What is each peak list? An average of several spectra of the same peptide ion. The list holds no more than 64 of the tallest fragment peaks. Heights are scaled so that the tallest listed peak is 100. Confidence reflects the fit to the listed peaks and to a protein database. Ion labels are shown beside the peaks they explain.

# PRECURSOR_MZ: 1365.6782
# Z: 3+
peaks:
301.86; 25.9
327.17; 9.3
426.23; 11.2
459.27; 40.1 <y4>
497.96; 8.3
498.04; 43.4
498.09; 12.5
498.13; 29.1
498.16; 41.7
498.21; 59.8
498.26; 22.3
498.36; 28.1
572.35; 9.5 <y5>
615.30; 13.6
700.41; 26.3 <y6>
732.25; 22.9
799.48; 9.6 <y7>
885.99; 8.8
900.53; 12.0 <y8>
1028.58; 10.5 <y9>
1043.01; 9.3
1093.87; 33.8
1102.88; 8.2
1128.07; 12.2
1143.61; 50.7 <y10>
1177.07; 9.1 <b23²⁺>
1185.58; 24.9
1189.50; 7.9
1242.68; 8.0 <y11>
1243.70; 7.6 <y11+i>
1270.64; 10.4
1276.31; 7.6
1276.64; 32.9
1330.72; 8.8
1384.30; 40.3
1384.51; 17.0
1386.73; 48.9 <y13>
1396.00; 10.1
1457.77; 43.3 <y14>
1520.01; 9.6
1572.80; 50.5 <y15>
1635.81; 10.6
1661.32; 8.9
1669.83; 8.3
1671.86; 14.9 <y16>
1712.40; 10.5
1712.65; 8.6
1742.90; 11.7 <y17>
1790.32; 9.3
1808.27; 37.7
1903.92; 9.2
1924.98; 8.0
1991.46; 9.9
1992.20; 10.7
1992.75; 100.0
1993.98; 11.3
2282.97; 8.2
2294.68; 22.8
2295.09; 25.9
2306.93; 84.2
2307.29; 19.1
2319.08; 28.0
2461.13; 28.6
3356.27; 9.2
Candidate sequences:
1. E(-18.01)TTPTTVNGGTVHFKGEVVNAAC(+57.02)AVDAGSVDQTVQLGQVR [0.90]
PTMs: cyclisation to pyroglutamate on E1 and carbamidomethylation on C23
Theoretical neutral mass: 4094.0127 Da
Matched intensity: 25%
Bonds covered: 13 of 39
Order not fixed by the main ion series: E1-C23, G28-S29, G37-R40

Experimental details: The sample analysed here came from Escherichia coli. Fragmentation: HCD.